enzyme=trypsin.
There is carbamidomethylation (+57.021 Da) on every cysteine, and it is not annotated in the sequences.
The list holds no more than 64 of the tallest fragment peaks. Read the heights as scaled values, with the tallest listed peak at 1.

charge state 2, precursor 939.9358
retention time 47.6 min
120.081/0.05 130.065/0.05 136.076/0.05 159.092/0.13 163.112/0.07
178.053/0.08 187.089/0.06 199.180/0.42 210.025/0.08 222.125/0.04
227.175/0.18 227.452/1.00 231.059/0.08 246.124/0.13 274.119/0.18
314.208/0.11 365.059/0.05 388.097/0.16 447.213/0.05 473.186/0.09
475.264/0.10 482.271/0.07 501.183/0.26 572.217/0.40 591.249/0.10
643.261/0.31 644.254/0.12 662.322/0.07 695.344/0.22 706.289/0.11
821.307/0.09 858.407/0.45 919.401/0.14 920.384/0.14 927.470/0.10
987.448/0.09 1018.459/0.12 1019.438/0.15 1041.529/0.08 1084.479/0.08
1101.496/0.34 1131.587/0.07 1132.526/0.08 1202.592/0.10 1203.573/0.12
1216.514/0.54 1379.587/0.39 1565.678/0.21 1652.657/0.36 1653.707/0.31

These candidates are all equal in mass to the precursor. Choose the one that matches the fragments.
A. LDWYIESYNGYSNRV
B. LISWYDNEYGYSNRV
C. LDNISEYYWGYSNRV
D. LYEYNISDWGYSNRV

B, i.e. LISWYDNEYGYSNRV. Totals of matched b and y ions: 2 for A, 10 for B, 2 for C and 2 for D.

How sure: near certain
Peak labels: 136.076 (Imm-Y), 159.092 (Imm-W), 199.180 (a2), 227.175 (b2), 314.208 (b3), 475.264 (y4), 482.271 (b4-H2O), 695.344 (y6), 858.407 (y7), 987.448 (y8), 1084.479 (y9-NH3), 1101.496 (y9), 1216.514 (y10), 1379.587 (y11), 1565.678 (y12)